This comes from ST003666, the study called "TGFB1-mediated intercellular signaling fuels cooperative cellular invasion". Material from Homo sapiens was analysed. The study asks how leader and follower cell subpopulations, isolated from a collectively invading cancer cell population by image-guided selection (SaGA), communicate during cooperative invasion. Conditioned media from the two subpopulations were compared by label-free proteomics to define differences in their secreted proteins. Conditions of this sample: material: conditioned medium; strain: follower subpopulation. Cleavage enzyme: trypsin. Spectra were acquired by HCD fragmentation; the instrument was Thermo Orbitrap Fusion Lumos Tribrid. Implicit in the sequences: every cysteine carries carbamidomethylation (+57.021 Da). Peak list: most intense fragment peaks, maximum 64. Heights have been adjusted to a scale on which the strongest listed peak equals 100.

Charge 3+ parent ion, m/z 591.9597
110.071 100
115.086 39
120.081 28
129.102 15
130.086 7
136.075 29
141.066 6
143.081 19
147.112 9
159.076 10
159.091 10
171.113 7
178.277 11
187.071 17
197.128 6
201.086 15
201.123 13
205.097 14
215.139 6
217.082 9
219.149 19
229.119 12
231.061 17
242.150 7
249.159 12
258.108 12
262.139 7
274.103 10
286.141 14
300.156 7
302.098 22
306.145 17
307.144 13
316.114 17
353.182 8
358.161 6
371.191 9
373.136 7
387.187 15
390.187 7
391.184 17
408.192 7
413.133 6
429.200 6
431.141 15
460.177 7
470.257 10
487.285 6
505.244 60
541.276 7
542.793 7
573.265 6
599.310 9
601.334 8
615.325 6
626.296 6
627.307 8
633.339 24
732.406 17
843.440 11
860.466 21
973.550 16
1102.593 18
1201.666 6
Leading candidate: AADDAEVEIQVKPTCK - very high
Monoisotopic mass: 1772.8615 Da | Error: -2.4 ppm | Cleavages seen: 13 of 15 | Source protein: Calsyntenin-3 (CLSTN3, Q9BQT9) | Location: 228-243 | Organism: Homo sapiens | Precursor neutral mass: 1772.857 Da
Fragment assignments:
110.071 100 ?
115.086 39 a2
120.081 28 ?
129.102 15 y1-H2O
130.086 7 y1-NH3
136.075 29 ?
141.066 6 ?
143.081 19 b2
147.112 9 y1
159.076 10 ?
159.091 10 ?
171.113 7 ?
178.277 11 ?
187.071 17 ?
197.128 6 ?
201.086 15 ?
201.123 13 ?
205.097 14 ?
215.139 6 ?
217.082 9 ?
219.149 19 ?
229.119 12 ?
231.061 17 ?
242.150 7 ?
249.159 12 ?
258.108 12 b3
262.139 7 ?
274.103 10 ?
286.141 14 ?
300.156 7 internal-AEV
302.098 22 internal-ADD
306.145 17 ?
307.144 13 y2
316.114 17 internal-DAE
353.182 8 internal-EIQ-H2O
358.161 6 internal-EVE
371.191 9 internal-EIQ
373.136 7 b4
387.187 15 ?
390.187 7 ?
391.184 17 ?
408.192 7 y3
413.133 6 ?
429.200 6 internal-AEVE
431.141 15 internal-DDAE
460.177 7 ?
470.257 10 ?
487.285 6 ?
505.244 60 y4
541.276 7 ?
542.793 7 y9-H2O++
573.265 6 ?
599.310 9 ?
601.334 8 y10++
615.325 6 y5-H2O
626.296 6 ?
627.307 8 ?
633.339 24 y5
732.406 17 y6
843.440 11 y7-NH3
860.466 21 y7
973.550 16 y8
1102.593 18 y9
1201.666 6 y10